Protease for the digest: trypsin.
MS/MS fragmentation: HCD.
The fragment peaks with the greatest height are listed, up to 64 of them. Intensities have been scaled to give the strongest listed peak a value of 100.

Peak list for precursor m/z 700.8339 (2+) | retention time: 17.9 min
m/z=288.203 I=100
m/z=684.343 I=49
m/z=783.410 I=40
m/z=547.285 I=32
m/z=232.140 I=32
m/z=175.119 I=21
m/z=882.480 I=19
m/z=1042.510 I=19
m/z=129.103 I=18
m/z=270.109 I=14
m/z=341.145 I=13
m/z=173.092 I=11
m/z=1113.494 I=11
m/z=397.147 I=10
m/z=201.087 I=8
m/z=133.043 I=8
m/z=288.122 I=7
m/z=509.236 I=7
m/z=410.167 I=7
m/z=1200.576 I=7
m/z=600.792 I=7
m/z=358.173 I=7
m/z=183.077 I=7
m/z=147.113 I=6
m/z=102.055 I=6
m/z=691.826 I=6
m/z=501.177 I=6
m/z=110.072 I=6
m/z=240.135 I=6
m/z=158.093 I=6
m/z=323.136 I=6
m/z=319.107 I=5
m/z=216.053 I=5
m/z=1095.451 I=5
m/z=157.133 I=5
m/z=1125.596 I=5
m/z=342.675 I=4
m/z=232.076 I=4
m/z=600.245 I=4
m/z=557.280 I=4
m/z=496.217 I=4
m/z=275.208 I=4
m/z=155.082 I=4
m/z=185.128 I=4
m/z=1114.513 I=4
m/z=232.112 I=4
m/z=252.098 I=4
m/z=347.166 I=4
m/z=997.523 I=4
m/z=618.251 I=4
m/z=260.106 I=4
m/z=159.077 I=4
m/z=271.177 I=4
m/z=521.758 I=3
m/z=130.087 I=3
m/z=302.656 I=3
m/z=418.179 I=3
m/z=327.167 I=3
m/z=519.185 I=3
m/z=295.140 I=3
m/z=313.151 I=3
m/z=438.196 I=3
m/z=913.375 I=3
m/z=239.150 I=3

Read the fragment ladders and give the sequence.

The precursor sits at m/z 700.8339 with charge 2+, so the neutral mass is 1399.653 Da.

y series, read from the C-terminus, beginning at water plus a proton (19.018):
y1 175.119: +156.101 = R
y2 288.203: +113.084 = L/I
y(n) 547.285: +259.082 = a gap that fits C(+57.02) + V, or M + Q (order open)
y(n) 684.343: +137.058 = H
y(n) 783.410: +99.067 = V
y(n) 882.480: +99.070 = V
y(n) 1042.510: +160.030 = C(+57.02)
y(n) 1200.576: +158.066 = a gap that fits A + S, or G + T (order open)
MH+ exceeds the last y ion by 200.08, corresponding to a gap that fits A + E (order open)

b series, read from the N-terminus, beginning at a proton (1.007):
b2 201.087: +200.080 = a gap that fits A + E (order open)
b3 288.122: +87.035 = S
b5 519.185: +231.063 = a gap that fits A + C(+57.02) (order open)
b6 618.251: +99.066 = V

b 288.122 plus y 1042.510 differs from the neutral mass plus two protons by 71.04 = A

That gives <gap 200.080>SAC[+57.0215]VVH<gap 259.082>LR; these steps do not settle the rest. Each L may be isoleucine.

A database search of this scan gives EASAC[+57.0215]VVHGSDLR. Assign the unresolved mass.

200.080 = EA (calculated 200.080)
259.082 = GSD (calculated 259.080)
Calculated mass 1399.651 Da; observed 1399.653 Da.

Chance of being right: 99%
Labelled peaks: a1 = 102.055 | H immonium = 110.072 | C(cam) immonium = 133.043 | y1-NH3 = 158.093 | internal AS = 159.077 | a2 = 173.092 | y1 = 175.119 | b2-H2O = 183.077 | b2 = 201.087 | internal AC[+57.0215] = 232.076 | internal C[+57.0215]V-CO = 232.112 | internal C[+57.0215]V = 260.106 | b3-H2O = 270.109 | y2-NH3 = 271.177 | b3 = 288.122 | y2 = 288.203 | internal SAC[+57.0215] = 319.107 | b4-H2O = 341.145 | y6 2+ = 342.675 | internal HGSD = 397.147 | internal SAC[+57.0215]V = 418.179 | b5-H2O = 501.177 | b5 = 519.185 | y9 2+ = 521.758 | y5 = 547.285 | y10 2+ = 557.280 | b6-H2O = 600.245 | y11 2+ = 600.792 | b6 = 618.251 | y6 = 684.343 | prec-H2O 2+ = 691.826 | y7 = 783.410 | y8 = 882.480 | y9 = 1042.510 | b11-H2O = 1095.451 | y11 = 1200.576